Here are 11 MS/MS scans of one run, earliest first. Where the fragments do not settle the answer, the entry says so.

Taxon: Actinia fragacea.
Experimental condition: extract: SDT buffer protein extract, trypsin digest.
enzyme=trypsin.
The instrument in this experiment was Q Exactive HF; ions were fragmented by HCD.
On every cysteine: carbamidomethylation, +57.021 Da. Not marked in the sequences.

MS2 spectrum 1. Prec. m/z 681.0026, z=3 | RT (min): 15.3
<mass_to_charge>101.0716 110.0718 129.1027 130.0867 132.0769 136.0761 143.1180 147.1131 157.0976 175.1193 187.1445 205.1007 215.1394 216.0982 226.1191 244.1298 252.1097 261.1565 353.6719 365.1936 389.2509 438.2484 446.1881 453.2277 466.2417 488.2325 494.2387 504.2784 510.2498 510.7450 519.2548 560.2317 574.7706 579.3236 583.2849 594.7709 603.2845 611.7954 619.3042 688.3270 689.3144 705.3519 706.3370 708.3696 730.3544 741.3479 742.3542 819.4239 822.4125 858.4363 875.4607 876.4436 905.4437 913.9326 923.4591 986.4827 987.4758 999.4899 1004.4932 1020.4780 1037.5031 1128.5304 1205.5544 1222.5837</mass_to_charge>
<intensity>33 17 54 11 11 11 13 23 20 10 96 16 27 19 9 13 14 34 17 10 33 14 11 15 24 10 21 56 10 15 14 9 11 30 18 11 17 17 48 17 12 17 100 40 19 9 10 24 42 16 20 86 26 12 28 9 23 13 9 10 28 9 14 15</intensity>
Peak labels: 147.11 y1 | 261.16 y2 | 389.25 y3 | 504.28 y4 | 619.30 y5 | 706.34 y6 | 353.67 y6 2+ | 819.42 y7 | 876.44 y8 | 1004.49 y9 | 913.93 y16 2+ | 215.14 b2 | 466.24 b4 | 579.32 b5 | 708.37 b6 | 822.41 b7 | 923.46 b8 | 1037.50 b9 | 519.25 b9 2+ | 583.28 b10 2+ | 1222.58 b11 | 611.80 b11 2+ | 129.10 y1-H2O | 130.09 y1-NH3 | 244.13 y2-NH3 | 688.33 y6-H2O | 689.31 y6-NH3 | 858.44 y8-H2O | 986.48 y9-H2O | 987.48 y9-NH3 | 494.24 y9-NH3 2+ | 905.44 b8-H2O | 453.23 b8-H2O 2+ | 1020.48 b9-NH3 | 510.25 b9-H2O 2+ | 510.75 b9-NH3 2+ | 574.77 b10-NH3 2+ | 1205.55 b11-NH3 | 603.28 b11-NH3 2+ | 187.14 a2 | 438.25 a4 | 216.10 NT internal | 252.11 NH internal | 365.19 INH internal | 446.19 SN(+0.98)DK internal | 101.07 Imm-Q | 110.07 Imm-H
Peptide: TINHLENTNQGLSN(+0.98)DKNK, probability 80%

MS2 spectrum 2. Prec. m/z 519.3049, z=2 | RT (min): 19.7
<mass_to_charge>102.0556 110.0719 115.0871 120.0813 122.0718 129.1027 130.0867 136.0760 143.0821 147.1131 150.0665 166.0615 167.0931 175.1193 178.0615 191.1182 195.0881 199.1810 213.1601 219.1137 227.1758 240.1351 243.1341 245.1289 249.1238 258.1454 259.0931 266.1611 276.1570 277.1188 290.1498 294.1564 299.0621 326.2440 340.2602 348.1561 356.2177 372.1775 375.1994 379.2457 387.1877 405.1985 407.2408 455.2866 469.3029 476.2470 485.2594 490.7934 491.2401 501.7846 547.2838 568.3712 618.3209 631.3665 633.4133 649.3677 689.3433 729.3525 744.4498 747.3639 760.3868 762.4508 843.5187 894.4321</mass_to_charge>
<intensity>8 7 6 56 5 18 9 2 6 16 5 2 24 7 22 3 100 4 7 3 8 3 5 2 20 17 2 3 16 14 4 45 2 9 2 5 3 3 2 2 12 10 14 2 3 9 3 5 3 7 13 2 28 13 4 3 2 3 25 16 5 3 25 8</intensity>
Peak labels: none
Peptide: no reliable match

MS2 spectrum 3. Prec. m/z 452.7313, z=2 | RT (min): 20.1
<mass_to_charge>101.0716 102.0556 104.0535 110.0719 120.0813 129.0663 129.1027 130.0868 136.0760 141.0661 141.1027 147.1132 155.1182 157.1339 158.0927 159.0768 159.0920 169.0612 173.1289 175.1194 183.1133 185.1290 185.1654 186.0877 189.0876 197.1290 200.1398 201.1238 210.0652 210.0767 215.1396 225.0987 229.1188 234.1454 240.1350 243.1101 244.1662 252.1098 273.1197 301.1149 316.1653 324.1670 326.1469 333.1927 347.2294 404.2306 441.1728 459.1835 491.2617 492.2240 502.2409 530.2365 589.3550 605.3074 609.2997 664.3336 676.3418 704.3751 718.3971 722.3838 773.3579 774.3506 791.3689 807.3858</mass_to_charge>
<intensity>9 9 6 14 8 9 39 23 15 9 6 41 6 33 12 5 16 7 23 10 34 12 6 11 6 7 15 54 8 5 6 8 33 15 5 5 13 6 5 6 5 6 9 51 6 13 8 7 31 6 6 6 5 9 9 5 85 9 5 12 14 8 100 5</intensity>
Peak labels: 147.11 y1 | 333.19 y2 | 404.23 y3 | 491.26 y4 | 676.34 y6 | 791.37 y7 | 229.12 b2 | 129.10 y1-H2O | 130.09 y1-NH3 | 316.17 y2-NH3 | 773.36 y7-H2O | 774.35 y7-NH3 | 201.12 a2 | 141.07 SA-H2O internal | 158.09 GQ-CO internal | 159.08 SA internal | 186.09 GQ internal | 273.12 GQS internal | 301.11 DGQ internal | 101.07 Imm-Q | 159.09 Imm-W
Peptide: LDGQSAWK, probability 99%
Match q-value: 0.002; Protein match: Major antigen-like (LOC116302485, A0A6P8ILG1); Residues: 2097-2104; Peptide ends: one end was not made by the enzyme

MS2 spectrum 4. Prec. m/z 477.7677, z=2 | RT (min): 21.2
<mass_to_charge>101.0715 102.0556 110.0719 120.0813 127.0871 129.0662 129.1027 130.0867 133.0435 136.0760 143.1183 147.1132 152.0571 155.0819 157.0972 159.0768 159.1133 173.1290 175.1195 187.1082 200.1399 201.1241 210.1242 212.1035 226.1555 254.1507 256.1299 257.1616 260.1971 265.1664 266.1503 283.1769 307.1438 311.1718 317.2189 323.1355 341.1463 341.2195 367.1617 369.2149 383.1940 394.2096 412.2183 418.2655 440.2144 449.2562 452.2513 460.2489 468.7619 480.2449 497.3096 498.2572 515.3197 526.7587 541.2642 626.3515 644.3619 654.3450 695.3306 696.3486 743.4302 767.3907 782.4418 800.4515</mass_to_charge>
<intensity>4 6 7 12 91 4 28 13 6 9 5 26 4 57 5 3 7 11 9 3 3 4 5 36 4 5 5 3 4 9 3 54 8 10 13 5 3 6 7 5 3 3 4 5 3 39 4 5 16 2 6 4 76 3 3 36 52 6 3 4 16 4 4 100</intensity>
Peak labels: 147.11 y1 | 260.20 y2 | 317.22 y3 | 418.27 y4 | 515.32 y5 | 644.36 y6 | 743.43 y7 | 800.45 y8 | 449.26 y9 2+ | 155.08 b2 | 212.10 b3 | 311.17 b4 | 440.21 b5 | 695.33 b8 | 129.10 y1-H2O | 130.09 y1-NH3 | 497.31 y5-H2O | 626.35 y6-H2O | 782.44 y8-H2O | 127.09 a2 | 283.18 a4 | 412.22 a5 | 468.76 precursor-H2O 2+ | 157.10 GV internal | 159.08 TG internal | 254.15 PGV internal | 256.13 PTG internal | 369.21 PTGL internal | 383.19 PGVE internal | 480.24 PGVEP internal | 102.06 Imm-E
Peptide: GPGVEPTGLK, probability 99%
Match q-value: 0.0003; Protein match: Filamin-A-like (LOC116305872, A0A6P8IWE9); Residues: 471-480; Peptide ends: one end was not made by the enzyme

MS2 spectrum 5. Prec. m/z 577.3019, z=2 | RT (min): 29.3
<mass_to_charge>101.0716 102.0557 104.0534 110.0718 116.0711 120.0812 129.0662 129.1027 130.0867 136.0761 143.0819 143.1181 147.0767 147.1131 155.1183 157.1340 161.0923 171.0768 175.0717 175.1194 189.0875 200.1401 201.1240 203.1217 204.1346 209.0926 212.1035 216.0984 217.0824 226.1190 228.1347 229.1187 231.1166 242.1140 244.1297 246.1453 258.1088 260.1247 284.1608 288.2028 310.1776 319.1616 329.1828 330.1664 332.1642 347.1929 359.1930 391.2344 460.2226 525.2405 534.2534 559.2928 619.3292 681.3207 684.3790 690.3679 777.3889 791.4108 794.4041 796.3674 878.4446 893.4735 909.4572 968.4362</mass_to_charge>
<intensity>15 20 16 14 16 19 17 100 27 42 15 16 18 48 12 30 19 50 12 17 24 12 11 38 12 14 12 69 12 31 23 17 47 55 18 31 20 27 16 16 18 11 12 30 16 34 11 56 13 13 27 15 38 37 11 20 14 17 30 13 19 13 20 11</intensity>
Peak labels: 147.11 y1 | 204.13 y2 | 319.16 y3 | 534.25 y5 | 681.32 y6 | 794.40 y7 | 893.47 y8 | 189.09 b2 | 260.12 b3 | 359.19 b4 | 129.10 y1-H2O | 130.09 y1-NH3 | 171.08 b2-H2O | 242.11 b3-H2O | 161.09 a2 | 101.07 Imm-Q | 120.08 Imm-F
Peptide: STAVIFSQDGK picked at isotope +1, probability 99%
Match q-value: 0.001; Protein match: N-acetyl-D-glucosamine kinase (LOC116301978, A0A6P8IJX4); Residues: 19-29

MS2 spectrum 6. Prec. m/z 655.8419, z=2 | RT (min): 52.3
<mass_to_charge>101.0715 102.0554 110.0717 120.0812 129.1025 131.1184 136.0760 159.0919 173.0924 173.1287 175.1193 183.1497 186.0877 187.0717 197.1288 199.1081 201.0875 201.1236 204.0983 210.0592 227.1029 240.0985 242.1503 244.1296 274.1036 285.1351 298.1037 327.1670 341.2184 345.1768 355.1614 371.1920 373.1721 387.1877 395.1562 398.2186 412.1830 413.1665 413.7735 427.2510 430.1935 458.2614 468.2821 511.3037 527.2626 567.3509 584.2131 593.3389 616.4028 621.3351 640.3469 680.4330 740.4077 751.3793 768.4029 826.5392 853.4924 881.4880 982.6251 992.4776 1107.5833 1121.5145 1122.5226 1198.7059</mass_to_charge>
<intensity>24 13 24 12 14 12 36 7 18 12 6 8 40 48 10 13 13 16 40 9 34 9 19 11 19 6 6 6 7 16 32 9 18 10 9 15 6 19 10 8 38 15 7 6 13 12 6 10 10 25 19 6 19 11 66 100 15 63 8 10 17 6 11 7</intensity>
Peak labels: 204.10 y2 | 430.19 y4 | 242.15 b2 | 371.19 b3 | 621.34 b5 | 768.40 b6 | 881.49 b7 | 1107.58 b9 | 186.09 y2-H2O | 187.07 y2-NH3 | 412.18 y4-H2O | 413.17 y4-NH3 | 751.38 b6-NH3 | 593.34 a5 | 740.41 a6 | 853.49 a7 | 355.16 PEQ internal | 398.22 LHF internal | 511.30 LHFL internal | 527.26 ELHF internal | 101.07 Imm-Q | 102.06 Imm-E | 110.07 Imm-H | 120.08 Imm-F
Peptide: IQELHFLPEQG, probability 99%
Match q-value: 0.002; Protein match: Lethal(2) giant larvae protein homolog 1-like isoform X1 (LOC116296285, A0A6P8I5D4); Residues: 81-91; Peptide ends: one end was not made by the enzyme

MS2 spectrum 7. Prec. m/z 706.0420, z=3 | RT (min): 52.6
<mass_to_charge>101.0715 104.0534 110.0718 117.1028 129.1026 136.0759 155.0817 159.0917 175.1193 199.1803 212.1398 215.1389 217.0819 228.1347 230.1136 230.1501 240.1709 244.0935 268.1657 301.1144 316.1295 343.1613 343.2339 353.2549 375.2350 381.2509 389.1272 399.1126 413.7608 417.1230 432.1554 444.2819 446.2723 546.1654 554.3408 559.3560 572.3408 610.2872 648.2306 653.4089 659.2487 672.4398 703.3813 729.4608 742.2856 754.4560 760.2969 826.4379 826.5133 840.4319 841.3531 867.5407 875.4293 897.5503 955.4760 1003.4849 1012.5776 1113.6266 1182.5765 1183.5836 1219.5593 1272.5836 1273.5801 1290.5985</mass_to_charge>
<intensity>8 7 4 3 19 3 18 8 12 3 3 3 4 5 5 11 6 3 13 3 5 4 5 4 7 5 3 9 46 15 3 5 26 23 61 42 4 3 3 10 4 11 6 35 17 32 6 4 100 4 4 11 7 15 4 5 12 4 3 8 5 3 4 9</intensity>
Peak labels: none
Peptide: no confident match

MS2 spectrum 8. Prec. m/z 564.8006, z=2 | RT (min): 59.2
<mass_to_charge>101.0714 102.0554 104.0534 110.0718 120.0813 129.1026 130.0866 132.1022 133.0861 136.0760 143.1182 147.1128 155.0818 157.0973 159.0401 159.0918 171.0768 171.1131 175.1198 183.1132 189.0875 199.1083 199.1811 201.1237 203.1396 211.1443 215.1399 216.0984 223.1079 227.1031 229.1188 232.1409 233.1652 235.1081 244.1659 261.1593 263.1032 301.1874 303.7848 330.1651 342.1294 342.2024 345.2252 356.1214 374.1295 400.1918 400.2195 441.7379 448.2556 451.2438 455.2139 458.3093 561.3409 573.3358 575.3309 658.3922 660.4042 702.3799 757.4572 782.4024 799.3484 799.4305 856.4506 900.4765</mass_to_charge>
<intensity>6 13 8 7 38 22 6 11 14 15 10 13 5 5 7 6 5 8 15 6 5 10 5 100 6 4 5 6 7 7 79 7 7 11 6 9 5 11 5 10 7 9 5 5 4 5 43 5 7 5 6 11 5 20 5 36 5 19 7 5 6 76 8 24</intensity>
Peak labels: 175.12 y1 | 232.14 y2 | 345.23 y3 | 458.31 y4 | 573.34 y5 | 702.38 y6 | 799.43 y7 | 400.22 y7 2+ | 900.48 y8 | 229.12 b2 | 330.17 b3 | 782.40 y7-NH3 | 441.74 y8-H2O 2+ | 201.12 a2 | 143.12 LG-CO internal | 171.11 LG internal | 199.11 TP internal | 215.14 IT internal | 227.10 PE internal | 342.13 PED internal | 342.20 DLL internal | 455.21 PEDL internal | 102.06 Imm-E
Peptide: DITPEDLLGR, probability 99%
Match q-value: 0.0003; Protein match: 60S acidic ribosomal protein P0 (LOC116299765, A0A6P8IEL0); Residues: 205-214; Peptide ends: one end was not made by the enzyme

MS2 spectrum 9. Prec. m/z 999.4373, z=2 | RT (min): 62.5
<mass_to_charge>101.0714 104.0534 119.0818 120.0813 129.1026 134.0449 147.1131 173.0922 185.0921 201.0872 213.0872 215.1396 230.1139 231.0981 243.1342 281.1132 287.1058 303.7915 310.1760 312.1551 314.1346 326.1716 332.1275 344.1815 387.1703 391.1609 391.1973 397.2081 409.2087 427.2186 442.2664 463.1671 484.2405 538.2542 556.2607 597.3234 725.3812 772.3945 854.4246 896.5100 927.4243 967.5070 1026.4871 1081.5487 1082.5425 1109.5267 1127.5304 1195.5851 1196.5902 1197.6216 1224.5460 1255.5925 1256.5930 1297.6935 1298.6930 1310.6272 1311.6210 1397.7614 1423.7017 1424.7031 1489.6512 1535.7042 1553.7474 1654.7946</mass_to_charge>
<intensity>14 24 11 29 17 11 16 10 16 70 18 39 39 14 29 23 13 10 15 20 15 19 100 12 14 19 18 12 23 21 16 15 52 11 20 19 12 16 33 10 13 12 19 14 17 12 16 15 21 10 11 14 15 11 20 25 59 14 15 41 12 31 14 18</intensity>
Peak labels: 134.04 y1 | 281.11 y2 | 1224.55 y11 | 1535.70 y14 | 201.09 b2 | 332.13 b3 | 463.17 b4 | 391.16 y3-H2O | 173.09 a2 | 312.16 PDV internal | 101.07 Imm-Q | 104.05 Imm-M | 120.08 Imm-F
Peptide: AEMMPDVKPDMSGVTQFD, probability 65%

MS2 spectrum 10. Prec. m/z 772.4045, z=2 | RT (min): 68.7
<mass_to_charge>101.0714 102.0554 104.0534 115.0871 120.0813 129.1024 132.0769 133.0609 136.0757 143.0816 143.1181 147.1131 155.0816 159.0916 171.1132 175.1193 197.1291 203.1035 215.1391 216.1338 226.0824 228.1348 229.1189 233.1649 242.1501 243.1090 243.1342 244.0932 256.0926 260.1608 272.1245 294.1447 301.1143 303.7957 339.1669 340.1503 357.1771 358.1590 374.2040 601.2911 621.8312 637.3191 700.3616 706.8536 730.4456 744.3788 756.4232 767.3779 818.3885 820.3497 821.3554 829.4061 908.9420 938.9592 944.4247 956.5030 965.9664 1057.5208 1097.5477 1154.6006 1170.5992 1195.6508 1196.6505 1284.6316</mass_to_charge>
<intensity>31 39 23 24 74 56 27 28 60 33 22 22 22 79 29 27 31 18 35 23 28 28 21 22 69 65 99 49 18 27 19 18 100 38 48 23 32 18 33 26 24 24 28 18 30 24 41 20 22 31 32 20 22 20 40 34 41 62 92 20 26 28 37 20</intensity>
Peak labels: 260.16 y2 | 374.20 y3 | 216.13 b2 | 601.29 b6 | 700.36 b7 | 829.41 b8 | 944.42 b9 | 1057.52 b10 | 1170.60 b11 | 1284.63 b12 | 706.85 b13 2+ | 242.15 y2-H2O | 243.13 y2-NH3 | 357.18 y3-NH3 | 340.15 EDL-H2O internal | 358.16 EDL internal | 101.07 Imm-Q | 102.06 Imm-E
Peptide: SKADAQVEDLLNQL, probability 99%
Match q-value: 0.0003; Protein match: Major antigen-like (LOC116302485, A0A6P8ILG1); Residues: 2693-2706; Peptide ends: one end was not made by the enzyme

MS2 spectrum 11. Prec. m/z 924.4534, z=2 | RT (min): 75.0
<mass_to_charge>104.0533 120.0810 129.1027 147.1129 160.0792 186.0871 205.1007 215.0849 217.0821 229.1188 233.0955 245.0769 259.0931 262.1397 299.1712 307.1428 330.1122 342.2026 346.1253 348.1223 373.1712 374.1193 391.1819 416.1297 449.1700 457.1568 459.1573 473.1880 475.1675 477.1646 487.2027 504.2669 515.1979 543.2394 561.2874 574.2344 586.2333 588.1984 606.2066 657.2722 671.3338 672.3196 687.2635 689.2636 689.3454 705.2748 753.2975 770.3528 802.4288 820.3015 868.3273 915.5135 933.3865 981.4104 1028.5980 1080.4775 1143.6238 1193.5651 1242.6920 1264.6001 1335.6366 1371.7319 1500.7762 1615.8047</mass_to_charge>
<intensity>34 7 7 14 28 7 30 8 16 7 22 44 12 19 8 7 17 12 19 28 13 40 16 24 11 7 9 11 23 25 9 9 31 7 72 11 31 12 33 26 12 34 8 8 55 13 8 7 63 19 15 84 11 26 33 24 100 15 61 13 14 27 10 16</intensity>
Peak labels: none
Peptide: none found